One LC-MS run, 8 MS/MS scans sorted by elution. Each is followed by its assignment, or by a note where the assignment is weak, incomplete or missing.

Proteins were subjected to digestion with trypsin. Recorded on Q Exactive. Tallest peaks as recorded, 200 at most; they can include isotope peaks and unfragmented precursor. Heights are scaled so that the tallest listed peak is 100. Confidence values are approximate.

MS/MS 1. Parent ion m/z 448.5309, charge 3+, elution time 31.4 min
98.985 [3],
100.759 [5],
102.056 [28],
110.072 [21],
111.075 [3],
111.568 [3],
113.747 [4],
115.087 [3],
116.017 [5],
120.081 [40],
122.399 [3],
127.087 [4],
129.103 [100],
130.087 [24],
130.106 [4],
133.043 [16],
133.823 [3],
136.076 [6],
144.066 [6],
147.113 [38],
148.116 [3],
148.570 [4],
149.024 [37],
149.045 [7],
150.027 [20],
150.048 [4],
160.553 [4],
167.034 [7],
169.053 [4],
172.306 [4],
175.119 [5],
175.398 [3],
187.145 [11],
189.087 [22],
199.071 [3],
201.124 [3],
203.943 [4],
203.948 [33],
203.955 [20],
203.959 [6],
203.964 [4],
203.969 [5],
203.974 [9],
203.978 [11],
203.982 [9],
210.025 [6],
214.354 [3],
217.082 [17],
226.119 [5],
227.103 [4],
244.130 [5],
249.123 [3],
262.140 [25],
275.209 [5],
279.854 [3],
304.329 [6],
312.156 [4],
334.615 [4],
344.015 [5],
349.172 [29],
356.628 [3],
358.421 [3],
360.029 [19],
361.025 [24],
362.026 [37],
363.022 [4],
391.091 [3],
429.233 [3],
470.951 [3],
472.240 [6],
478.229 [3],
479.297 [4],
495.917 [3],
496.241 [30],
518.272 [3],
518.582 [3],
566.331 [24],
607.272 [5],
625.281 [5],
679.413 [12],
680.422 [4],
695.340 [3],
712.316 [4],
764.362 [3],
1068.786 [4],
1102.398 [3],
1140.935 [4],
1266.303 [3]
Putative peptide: IKDDC[Carbamidomethyl]SEFSDK
Estimated probability: 99%
Mods: carbamidomethylation on C5
Explained intensity: 41%
Peak identities: 147.11 [y1 +K] | 262.14 [y2 +D] | 349.17 [y3 +S] | 496.24 [y4 +F] | 625.28 [y5 +E] | 712.32 [y6 +S] | 1102.40 [y9 +DDC[Carbamidomethyl]] | 472.24 [b4] | 129.10 [y1-H2O] | 130.09 [y1-NH3] | 244.13 [y2-H2O] | 478.23 [y4-H2O] | 607.27 [y5-H2O] | 391.09 [internal-DDC[Carbamidomethyl]] | 102.06 [Imm-E] | 120.08 [Imm-F] | 133.04 [Imm-C(cam)] | 130.11 [y1-H2O isotope] | 148.12 [y1 isotope]

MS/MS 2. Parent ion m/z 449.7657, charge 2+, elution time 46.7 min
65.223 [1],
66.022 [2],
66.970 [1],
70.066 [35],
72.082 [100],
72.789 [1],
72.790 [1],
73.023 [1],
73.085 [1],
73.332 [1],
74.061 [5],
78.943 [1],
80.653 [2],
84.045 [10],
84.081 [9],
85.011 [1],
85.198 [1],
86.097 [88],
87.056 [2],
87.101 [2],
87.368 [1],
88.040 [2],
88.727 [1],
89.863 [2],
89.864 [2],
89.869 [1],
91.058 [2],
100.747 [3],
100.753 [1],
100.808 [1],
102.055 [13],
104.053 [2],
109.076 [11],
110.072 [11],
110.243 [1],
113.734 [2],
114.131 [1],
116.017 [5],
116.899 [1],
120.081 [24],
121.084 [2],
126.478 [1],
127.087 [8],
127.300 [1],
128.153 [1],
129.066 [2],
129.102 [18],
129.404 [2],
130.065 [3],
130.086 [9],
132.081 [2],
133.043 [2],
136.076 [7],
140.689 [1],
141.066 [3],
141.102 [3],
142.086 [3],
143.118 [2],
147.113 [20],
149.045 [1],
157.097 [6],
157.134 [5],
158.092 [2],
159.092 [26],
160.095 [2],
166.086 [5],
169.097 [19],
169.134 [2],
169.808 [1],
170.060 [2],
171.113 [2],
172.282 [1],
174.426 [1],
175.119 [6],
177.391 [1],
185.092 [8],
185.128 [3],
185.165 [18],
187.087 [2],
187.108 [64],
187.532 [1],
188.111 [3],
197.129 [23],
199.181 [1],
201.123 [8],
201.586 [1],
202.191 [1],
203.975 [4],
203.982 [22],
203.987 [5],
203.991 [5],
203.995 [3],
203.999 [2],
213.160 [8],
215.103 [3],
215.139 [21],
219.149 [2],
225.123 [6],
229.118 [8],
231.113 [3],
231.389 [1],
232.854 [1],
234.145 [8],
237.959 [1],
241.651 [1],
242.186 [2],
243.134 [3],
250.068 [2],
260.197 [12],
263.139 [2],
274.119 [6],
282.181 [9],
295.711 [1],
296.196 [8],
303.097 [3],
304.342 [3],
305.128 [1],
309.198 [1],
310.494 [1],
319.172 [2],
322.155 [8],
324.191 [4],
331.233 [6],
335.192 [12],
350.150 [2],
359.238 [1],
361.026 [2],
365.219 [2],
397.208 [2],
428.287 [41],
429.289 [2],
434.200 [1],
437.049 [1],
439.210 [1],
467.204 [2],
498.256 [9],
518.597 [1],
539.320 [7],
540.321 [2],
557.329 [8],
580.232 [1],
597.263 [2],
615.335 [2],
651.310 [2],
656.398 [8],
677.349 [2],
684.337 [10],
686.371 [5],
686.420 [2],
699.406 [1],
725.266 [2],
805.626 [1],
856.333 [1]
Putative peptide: ELVEPAIK
Estimated probability: 95%
Mods: none
Explained intensity: 52%
Peak identities: 147.11 [y1 +K] | 260.20 [y2 +I] | 331.23 [y3 +A] | 428.29 [y4 +P] | 557.33 [y5 +E] | 656.40 [y6 +V] | 243.13 [b2 +EL] | 129.10 [y1-H2O] | 130.09 [y1-NH3] | 242.19 [y2-H2O] | 539.32 [y5-H2O] | 225.12 [b2-H2O] | 324.19 [b3-H2O] | 102.06 [a1] | 215.14 [a2] | 141.10 [internal-PA-CO] | 157.13 [internal-AI-CO] | 169.10 [internal-PA] | 185.13 [internal-AI] | 185.17 [internal-LV-CO] | 201.12 [internal-VE-CO] | 213.16 [internal-LV] | 229.12 [internal-VE] | 282.18 [internal-PAI] | 397.21 [internal-VEPA] | 70.07 [Imm-P] | 72.08 [Imm-V] | 84.05 [Imm-E-H2O] | 84.08 [Imm-K-NH3] | 86.10 [Imm-L/I] | 87.10 [Imm-L/I isotope] | 429.29 [y4 isotope] | 540.32 [y5-H2O isotope]

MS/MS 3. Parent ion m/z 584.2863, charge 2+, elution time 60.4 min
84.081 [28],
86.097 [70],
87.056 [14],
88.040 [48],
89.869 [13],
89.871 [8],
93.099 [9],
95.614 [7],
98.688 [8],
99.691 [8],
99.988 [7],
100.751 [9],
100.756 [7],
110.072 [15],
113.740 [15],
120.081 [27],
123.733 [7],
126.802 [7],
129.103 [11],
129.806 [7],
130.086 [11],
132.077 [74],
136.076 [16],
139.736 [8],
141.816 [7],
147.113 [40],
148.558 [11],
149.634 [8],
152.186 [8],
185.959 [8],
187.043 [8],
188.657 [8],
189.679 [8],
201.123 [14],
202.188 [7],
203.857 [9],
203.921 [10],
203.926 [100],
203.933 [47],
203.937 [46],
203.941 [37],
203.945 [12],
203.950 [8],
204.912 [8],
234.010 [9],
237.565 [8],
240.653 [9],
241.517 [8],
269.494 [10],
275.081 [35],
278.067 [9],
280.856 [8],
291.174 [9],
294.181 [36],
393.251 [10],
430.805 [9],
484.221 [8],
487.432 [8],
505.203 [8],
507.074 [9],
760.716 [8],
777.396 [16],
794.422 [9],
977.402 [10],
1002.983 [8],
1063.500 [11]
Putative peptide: NC[Carbamidomethyl]VQC[Carbamidomethyl]LVFK
Estimated probability: 75%
Peak identities: 147.11 [y1 +K] | 294.18 [y2 +F] | 393.25 [y3 +V] | 794.42 [y6 +QC[Carbamidomethyl]L] | 275.08 [b2 +NC[Carbamidomethyl]] | 129.10 [y1-H2O] | 130.09 [y1-NH3] | 777.40 [y6-NH3] | 87.06 [a1] | 84.08 [Imm-K-NH3] | 86.10 [Imm-L/I] | 120.08 [Imm-F]

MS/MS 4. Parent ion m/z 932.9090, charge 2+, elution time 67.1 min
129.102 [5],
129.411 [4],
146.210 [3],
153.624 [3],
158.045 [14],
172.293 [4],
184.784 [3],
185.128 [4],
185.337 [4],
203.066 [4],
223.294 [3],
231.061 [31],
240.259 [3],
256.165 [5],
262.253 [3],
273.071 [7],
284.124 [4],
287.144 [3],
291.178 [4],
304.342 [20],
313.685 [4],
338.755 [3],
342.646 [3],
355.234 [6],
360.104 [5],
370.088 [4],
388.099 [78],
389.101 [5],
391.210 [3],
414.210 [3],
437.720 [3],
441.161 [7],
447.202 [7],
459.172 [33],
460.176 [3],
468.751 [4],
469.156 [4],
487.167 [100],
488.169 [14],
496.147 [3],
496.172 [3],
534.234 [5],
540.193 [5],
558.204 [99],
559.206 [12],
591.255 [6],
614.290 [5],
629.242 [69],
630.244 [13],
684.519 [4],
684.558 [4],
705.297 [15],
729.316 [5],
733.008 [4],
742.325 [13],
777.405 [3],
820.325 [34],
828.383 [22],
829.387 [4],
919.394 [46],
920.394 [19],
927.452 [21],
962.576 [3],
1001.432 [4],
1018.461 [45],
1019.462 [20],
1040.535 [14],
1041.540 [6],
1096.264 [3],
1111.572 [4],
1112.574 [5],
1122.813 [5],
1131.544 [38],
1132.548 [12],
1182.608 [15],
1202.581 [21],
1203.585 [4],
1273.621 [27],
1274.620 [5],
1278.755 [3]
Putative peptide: none found

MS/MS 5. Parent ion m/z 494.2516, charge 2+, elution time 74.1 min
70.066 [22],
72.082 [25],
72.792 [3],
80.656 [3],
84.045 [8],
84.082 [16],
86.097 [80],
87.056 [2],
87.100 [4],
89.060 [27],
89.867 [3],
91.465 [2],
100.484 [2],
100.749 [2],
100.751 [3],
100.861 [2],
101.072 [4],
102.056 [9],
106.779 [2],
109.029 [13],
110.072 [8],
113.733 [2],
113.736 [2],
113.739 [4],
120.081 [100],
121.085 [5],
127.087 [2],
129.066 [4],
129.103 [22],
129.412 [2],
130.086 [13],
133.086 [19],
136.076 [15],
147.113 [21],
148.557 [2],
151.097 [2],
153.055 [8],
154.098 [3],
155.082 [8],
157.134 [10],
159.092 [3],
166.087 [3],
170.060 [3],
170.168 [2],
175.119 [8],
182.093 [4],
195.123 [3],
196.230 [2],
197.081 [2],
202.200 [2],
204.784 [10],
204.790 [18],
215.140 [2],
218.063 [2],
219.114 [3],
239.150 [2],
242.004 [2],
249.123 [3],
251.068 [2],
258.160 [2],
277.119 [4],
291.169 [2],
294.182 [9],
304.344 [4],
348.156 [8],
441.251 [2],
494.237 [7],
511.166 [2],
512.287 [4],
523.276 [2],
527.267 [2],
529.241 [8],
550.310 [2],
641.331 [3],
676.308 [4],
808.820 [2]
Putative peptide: QAFEAFFK
Estimated probability: 90%
Mods: none
Explained intensity: 38%
Peak identities: 147.11 [y1 +K] | 294.18 [y2 +F] | 441.25 [y3 +F] | 512.29 [y4 +A] | 641.33 [y5 +E] | 129.10 [y1-H2O] | 130.09 [y1-NH3] | 182.09 [b2-H2O] | 529.24 [b5-H2O] | 676.31 [b6-H2O] | 101.07 [a1] | 348.16 [internal-AFE] | 84.05 [Imm-E-H2O] | 84.08 [Imm-K-NH3] | 102.06 [Imm-E] | 120.08 [Imm-F] | 121.09 [Imm-F isotope]

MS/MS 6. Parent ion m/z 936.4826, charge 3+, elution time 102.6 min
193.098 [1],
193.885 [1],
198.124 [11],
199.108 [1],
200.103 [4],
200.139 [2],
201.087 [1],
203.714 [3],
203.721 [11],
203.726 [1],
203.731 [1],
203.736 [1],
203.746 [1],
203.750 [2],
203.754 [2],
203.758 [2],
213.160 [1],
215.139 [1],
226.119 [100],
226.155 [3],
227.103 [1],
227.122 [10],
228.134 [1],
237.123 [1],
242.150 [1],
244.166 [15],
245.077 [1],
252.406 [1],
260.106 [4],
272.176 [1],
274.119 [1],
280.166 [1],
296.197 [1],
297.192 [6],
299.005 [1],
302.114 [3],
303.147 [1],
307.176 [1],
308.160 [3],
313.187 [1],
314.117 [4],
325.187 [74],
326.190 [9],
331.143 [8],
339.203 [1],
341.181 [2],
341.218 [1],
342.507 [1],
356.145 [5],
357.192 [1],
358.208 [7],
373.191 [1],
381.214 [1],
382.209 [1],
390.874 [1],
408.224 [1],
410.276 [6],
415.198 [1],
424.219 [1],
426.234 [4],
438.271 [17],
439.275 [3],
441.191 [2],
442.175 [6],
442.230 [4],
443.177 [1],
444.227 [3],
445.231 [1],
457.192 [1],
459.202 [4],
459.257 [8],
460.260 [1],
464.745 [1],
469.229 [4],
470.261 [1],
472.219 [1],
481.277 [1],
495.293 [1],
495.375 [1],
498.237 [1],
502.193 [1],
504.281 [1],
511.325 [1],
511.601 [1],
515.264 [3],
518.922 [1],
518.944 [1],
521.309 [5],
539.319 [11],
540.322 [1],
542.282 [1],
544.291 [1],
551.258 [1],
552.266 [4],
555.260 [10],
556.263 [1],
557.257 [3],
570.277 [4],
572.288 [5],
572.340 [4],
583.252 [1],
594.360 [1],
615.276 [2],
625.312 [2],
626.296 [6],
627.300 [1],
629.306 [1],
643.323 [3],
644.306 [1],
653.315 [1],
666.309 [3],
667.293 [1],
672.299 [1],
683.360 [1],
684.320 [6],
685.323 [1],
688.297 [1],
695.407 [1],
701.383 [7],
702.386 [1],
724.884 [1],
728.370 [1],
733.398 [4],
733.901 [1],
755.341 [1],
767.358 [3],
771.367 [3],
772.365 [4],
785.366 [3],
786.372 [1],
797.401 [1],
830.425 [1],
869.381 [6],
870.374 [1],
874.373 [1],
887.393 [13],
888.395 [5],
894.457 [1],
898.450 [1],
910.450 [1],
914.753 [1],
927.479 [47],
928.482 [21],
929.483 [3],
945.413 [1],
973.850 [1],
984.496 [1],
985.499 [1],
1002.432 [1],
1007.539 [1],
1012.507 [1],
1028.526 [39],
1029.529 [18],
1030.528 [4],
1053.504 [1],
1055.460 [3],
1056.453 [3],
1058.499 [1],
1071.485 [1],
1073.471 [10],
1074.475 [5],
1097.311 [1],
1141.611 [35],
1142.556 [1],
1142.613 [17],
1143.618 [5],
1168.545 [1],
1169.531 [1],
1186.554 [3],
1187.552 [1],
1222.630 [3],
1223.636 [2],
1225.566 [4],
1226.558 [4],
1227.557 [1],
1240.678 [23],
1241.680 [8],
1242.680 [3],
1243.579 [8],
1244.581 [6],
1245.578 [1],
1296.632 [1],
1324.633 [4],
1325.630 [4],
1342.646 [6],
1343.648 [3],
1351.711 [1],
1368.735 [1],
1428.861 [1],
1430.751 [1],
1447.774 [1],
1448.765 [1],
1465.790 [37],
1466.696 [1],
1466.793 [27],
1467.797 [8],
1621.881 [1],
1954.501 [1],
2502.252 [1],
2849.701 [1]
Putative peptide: no reliable match

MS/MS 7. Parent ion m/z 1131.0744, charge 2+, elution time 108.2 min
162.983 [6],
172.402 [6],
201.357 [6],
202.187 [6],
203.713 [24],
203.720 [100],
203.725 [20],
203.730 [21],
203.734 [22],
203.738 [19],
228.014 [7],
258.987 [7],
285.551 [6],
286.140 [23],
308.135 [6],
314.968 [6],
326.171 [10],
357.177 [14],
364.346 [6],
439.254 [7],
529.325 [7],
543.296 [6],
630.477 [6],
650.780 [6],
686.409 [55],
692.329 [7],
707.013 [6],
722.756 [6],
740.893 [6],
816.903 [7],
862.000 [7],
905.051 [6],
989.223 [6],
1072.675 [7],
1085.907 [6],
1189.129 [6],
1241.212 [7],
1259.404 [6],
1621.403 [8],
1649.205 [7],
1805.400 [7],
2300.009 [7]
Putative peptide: GDIALDDIEFLNC[Carbamidomethyl]VPLDLTK
Estimated probability: 60%
Peak identities: 686.41 [y6] | 286.14 [b3 +GDI] | 357.18 [b4 +A]

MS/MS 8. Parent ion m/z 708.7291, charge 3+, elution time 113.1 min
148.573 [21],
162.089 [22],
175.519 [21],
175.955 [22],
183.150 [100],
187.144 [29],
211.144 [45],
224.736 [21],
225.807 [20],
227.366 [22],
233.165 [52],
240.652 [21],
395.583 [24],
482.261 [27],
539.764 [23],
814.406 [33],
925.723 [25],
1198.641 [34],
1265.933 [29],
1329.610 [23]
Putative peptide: unidentified